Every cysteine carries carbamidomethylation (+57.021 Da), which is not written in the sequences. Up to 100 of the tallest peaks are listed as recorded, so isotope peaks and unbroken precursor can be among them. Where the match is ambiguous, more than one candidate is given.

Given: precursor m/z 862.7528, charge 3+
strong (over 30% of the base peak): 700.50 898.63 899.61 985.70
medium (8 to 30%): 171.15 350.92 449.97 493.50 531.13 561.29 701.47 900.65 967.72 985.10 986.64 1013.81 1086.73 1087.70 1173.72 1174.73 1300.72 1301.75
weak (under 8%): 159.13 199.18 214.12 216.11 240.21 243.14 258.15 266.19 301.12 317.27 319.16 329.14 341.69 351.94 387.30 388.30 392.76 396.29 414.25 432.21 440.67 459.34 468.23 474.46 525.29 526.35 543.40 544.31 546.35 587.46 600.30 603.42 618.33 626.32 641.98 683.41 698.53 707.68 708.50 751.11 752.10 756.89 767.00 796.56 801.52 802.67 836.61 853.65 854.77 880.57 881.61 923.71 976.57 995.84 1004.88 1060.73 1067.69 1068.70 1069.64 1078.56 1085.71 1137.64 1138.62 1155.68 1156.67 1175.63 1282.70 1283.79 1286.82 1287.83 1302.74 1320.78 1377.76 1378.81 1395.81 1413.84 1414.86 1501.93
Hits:
* SSGSLEGPPSWSQLSTSPTPGSAAAAR: confident, 99%
Molecular formula: C109H172N32O41 | Calculated monoisotopic mass: 2585.2358 Da | Intensity explained: 57% | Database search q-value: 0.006 | Organism: Homo sapiens | Observed mass: 2585.237 Da | Cleavage: one end was not made by the enzyme
Annotation: 317.27 y3, 319.16 b4, 350.92 y8++, 388.30 y4, 432.21 b5, 449.97 y10++, 459.34 y5, 493.50 y11++, 546.35 y6, 561.29 b6, 603.42 y7, 618.33 b7, 700.50 y8, 701.47 y8 M+1, 880.57 y10-H2O, 898.63 y10, 967.72 y11-H2O, 985.10 y20++, 985.70 y11, 986.64 y11 M+1, 1013.81 y21++, 1067.69 b11-H2O, 1085.71 b11, 1086.73 y12, 1087.70 y12 M+1, 1173.72 y13, 1174.73 y13 M+1, 1286.82 y14, 1287.83 y14 M+1, 1300.72 b13, 1301.75 b13 M+1, 1413.84 b14, 1414.86 y15, 1501.93 y16

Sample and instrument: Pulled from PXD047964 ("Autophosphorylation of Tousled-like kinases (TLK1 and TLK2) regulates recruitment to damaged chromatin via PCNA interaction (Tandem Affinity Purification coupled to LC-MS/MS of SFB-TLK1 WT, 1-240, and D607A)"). The analysed material came from Homo sapiens. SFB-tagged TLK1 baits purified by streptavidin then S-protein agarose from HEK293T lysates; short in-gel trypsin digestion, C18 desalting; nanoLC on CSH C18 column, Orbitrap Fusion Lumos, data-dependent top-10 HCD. Sample details: strain: HEK293T; material: cells; treatment: tandem affinity purification with SFB-TLK1 bait; extract: streptavidin and S-protein affinity purified complexes. The protease used was trypsin. Instrument: Orbitrap Fusion Lumos. MS2 resolution: low (0.5 m/z tolerance).